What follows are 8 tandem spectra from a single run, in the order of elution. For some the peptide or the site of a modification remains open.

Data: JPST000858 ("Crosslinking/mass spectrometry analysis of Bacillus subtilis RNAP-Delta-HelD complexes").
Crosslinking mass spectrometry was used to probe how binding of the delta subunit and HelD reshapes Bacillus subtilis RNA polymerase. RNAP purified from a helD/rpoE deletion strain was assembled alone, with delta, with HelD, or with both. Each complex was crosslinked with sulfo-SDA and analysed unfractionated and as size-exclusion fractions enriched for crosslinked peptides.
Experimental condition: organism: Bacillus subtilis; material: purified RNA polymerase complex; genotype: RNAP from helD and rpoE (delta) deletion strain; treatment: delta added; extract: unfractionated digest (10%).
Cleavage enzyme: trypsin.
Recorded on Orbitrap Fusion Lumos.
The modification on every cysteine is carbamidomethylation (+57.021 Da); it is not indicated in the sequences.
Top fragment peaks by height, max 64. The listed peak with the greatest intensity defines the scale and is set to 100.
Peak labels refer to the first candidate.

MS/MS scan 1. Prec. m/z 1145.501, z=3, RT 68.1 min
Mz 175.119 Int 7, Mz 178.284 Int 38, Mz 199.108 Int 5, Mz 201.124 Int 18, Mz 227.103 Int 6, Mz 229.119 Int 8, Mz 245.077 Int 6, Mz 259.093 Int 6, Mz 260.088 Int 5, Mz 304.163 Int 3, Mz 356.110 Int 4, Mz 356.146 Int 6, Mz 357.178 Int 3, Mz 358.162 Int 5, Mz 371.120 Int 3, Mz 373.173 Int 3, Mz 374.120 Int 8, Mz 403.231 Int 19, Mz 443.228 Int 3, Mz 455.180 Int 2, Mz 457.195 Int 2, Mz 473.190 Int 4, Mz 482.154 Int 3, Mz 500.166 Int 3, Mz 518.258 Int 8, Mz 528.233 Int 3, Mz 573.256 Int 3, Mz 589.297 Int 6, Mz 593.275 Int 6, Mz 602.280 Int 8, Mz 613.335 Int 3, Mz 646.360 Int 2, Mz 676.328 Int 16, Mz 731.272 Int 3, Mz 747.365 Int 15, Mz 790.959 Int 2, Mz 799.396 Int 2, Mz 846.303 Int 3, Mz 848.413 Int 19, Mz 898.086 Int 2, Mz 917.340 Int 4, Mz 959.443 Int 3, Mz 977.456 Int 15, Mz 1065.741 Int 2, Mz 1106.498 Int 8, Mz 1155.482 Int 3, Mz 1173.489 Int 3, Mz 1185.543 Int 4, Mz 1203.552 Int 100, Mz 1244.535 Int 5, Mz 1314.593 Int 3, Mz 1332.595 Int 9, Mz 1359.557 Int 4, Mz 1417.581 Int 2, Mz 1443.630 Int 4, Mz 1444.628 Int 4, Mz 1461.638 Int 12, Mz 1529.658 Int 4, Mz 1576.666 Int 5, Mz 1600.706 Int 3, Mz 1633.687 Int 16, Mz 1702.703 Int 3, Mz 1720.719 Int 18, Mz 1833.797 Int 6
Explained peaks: no assignments
Likeliest peptide: unidentified

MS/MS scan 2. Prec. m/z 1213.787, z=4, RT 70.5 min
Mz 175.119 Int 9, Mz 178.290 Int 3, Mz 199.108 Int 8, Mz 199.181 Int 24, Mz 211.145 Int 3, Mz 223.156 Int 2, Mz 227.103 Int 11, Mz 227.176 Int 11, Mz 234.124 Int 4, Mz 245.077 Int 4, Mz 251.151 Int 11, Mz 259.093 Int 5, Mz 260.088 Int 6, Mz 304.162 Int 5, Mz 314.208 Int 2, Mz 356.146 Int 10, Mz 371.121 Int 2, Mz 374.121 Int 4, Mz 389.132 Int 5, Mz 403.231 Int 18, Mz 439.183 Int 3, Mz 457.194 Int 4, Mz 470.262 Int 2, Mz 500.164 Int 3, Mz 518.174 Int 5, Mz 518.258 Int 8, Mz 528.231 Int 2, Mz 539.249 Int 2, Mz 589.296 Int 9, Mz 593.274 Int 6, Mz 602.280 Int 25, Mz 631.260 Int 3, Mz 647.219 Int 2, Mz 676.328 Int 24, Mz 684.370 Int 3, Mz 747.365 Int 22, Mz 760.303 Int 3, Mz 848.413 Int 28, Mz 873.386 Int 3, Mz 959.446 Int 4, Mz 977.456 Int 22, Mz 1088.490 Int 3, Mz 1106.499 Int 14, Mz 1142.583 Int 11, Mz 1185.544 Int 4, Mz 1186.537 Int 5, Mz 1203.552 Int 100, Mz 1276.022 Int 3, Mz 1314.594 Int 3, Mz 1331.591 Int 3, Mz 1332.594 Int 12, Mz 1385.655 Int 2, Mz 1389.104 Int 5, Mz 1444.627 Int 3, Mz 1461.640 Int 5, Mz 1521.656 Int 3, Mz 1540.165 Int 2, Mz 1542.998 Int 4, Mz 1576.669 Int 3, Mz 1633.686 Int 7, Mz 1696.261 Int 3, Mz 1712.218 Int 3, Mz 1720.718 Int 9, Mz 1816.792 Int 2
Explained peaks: no assignments
Likeliest peptide: unassigned

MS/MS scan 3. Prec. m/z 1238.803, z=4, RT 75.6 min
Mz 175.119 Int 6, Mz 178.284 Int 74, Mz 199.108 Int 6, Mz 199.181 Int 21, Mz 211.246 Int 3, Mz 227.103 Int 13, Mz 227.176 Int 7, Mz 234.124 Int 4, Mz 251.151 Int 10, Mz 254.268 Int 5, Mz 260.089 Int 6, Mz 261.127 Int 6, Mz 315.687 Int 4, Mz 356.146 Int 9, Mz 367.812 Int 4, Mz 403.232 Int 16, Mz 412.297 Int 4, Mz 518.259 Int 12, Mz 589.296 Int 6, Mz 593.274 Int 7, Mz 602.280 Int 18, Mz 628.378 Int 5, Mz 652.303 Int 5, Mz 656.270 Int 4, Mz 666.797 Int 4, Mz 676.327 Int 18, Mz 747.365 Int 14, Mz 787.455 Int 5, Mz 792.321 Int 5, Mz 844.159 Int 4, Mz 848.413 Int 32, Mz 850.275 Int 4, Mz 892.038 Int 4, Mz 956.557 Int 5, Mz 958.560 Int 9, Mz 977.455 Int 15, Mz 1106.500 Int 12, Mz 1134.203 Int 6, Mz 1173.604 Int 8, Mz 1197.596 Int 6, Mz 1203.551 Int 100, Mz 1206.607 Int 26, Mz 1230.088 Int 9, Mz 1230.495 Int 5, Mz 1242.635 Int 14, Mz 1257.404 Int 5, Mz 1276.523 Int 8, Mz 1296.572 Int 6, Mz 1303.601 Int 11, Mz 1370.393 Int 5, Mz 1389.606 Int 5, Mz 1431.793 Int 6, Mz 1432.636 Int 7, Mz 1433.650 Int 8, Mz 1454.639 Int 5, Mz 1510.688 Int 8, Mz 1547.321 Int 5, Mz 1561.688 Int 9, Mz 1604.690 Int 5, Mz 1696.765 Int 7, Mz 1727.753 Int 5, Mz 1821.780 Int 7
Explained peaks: no assignments
Likeliest peptide: unidentified

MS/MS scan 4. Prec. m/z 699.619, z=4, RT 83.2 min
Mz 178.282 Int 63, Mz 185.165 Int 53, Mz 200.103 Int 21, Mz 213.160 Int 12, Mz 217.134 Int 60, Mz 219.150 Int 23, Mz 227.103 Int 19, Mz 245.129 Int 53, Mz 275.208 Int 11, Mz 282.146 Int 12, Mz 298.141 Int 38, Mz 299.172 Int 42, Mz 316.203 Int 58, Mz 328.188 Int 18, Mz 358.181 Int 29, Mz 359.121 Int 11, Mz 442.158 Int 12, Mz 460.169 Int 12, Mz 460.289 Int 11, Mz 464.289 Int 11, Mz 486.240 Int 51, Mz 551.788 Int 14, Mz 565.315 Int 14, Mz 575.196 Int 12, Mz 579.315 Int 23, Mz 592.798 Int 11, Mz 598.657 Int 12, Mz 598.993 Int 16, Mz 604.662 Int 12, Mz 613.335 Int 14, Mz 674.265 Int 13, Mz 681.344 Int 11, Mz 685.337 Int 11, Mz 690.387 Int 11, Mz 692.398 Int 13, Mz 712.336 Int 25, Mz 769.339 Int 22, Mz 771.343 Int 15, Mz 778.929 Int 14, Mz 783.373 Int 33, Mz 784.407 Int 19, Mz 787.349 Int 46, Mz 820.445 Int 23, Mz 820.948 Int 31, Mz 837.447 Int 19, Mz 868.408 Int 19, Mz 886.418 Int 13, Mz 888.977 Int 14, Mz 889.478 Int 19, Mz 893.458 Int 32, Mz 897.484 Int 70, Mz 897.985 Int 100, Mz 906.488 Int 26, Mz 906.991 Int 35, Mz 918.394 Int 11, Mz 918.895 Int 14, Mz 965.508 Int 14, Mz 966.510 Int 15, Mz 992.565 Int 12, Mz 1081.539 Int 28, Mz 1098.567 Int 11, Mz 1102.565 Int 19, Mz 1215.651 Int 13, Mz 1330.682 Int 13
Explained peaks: no assignments
Likeliest peptide: no reliable match

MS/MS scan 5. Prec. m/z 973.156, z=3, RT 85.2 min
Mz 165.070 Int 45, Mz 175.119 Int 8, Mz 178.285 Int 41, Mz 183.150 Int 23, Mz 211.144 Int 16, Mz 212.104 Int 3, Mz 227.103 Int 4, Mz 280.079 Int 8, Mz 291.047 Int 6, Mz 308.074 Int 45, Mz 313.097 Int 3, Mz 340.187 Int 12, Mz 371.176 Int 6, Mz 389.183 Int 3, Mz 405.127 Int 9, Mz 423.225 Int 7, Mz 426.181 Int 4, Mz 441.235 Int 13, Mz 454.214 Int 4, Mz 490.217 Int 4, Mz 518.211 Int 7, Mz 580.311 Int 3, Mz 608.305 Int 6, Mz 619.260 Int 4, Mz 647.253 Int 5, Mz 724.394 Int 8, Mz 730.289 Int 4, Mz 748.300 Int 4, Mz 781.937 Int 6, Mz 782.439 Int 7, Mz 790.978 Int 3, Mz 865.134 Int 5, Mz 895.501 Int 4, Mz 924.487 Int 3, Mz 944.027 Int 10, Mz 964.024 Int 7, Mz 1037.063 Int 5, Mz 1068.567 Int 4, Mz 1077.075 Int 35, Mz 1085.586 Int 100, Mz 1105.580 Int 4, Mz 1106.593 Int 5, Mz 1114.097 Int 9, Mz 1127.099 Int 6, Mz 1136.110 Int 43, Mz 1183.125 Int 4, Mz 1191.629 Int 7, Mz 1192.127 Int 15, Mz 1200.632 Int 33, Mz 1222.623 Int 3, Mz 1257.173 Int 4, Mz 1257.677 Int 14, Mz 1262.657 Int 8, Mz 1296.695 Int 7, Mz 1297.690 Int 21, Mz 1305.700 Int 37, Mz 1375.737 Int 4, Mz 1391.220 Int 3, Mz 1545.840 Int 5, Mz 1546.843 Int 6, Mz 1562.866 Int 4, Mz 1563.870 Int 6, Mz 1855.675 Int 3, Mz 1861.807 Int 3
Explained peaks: no assignments
Likeliest peptide: unassigned

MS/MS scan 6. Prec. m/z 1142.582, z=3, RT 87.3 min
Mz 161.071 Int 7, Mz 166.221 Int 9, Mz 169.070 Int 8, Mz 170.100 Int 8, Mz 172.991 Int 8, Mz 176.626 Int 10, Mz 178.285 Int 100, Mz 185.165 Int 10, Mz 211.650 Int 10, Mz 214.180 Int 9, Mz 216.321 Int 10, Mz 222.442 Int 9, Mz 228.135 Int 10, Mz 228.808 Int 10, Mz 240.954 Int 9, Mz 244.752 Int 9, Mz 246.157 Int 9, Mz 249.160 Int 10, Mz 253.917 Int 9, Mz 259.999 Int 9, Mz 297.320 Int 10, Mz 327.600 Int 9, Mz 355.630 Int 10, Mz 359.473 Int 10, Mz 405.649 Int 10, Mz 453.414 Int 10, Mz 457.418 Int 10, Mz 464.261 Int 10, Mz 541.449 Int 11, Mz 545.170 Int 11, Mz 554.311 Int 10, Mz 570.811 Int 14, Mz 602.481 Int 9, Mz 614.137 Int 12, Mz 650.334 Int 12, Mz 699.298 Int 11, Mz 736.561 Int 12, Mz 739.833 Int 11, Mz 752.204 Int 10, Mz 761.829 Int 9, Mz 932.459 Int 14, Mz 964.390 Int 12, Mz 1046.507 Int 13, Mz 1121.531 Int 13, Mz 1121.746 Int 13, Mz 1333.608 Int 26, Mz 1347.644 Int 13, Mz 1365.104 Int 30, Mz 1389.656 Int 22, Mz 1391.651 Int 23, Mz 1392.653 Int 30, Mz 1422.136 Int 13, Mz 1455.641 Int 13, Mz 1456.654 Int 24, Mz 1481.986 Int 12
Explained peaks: no assignments
Likeliest peptide: no reliable match

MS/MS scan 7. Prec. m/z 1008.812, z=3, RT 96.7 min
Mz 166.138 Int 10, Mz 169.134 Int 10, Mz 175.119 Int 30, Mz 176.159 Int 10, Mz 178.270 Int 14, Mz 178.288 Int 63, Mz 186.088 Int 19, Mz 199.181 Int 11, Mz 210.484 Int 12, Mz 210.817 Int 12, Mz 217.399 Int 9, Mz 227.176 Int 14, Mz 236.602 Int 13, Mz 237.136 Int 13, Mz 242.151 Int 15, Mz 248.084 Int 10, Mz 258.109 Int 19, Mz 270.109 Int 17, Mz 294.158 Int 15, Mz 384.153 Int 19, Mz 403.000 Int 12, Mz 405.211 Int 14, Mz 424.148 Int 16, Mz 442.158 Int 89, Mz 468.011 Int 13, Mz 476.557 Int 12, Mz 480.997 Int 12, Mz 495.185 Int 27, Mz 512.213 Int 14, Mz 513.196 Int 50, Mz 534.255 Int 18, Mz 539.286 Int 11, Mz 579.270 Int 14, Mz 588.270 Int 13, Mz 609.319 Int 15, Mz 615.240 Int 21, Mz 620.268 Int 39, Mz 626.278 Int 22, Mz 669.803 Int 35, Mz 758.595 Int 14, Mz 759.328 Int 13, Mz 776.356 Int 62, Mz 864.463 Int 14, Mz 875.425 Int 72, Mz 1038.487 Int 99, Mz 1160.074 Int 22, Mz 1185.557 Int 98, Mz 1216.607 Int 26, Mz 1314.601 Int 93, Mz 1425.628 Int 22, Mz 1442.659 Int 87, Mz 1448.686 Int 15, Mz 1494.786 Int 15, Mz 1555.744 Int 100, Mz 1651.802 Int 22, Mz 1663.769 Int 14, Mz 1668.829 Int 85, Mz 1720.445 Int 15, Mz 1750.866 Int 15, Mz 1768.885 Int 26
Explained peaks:
ion	m/z
y12	1555.744
y8	1038.487
y9	1185.557
y10	1314.601
b5-NH3	442.158
y11	1442.659
y13	1668.829
y7	875.425
y6	776.356
b6-NH3	513.196
b13-H2O^2	620.268
b14-H2O^2	669.803
y1	175.119
y11-NH3	1425.628
y13-NH3	1651.802
b7-NH3	626.278
b4-H2O	384.153
int QE	258.109
b2	186.088
y4	534.255
b3-NH3	270.109
y26^2	1448.686
y14-NH3	1750.866
int LQ	242.151
int GHV	294.158
int IL	227.176
y3	405.211
b6-H2O	512.213
y6-NH3	759.328
int HV	237.136
int IL-CO	199.181
Likeliest peptide: QGTDGALAM[+15.9949]AMGHVILQEFYVNQETER, probability 60% or QGTDGALAMAM[+15.9949]GHVILQEFYVNQETER, probability 35%
Too few site-determining ions to place the modification firmly.

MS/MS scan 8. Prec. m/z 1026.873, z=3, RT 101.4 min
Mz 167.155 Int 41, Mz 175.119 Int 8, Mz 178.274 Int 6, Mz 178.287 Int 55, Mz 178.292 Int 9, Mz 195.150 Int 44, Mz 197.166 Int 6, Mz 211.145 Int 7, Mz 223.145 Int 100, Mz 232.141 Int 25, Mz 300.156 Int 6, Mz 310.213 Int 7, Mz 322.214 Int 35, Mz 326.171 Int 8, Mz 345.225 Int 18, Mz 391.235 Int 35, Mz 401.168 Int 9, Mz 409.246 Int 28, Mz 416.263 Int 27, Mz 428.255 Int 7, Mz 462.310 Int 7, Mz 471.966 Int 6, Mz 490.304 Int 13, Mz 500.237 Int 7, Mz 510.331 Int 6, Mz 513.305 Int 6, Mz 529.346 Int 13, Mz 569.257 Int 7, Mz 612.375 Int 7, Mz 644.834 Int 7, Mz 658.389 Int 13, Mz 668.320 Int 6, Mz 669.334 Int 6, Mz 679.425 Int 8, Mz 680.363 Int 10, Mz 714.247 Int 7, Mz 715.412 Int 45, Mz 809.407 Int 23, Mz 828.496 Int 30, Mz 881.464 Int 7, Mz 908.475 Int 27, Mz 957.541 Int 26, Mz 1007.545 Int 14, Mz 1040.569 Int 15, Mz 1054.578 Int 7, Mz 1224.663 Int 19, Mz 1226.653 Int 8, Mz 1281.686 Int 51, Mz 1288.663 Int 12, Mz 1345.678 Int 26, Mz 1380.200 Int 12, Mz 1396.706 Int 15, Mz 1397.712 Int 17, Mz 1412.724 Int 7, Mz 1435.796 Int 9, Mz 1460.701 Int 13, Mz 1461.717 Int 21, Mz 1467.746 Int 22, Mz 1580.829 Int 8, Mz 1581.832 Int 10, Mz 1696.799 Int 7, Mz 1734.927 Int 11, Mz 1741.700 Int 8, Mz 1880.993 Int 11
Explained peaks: no assignments
Likeliest peptide: no reliable match